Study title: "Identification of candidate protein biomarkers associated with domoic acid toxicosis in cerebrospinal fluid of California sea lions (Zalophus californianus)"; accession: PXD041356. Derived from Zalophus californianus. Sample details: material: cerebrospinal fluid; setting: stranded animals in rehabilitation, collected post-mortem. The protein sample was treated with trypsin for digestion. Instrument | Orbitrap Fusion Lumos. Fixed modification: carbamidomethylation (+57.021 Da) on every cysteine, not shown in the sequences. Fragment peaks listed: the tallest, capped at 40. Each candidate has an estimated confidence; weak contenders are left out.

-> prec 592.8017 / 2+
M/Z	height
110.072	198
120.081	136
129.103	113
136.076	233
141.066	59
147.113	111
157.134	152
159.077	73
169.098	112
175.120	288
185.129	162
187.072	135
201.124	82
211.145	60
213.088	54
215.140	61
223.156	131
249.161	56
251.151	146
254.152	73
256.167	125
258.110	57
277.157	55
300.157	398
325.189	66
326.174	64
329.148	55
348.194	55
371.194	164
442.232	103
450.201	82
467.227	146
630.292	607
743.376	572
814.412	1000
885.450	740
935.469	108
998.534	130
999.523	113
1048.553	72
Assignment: ADLAAIYYER
Certainty: 99%
PTMs: none
Monoisotopic mass: 1183.5873 Da
Error: +1.3 ppm
Share of listed intensity explained: 74%
Backbone bonds with an ion: 7 of 9
Species: Zalophus californianus
Observed mass: 1183.589 Da
Peak identities: 175.120 = y_1 | 467.227 = y_3 | 630.292 = y_4 | 743.376 = y_5 | 814.412 = y_6 | 885.450 = y_7 | 998.534 = y_8 | 187.072 = b_2 | 300.157 = b_3 | 371.194 = b_4 | 442.232 = b_5 | 450.201 = y_3-NH3 | 159.077 = a_2 | 157.134 = int. LA-CO | 185.129 = int. LA | 249.161 = int. IY-CO | 256.167 = int. LAA | 277.157 = int. IY | 348.194 = int. AIY | 136.076 = imm Y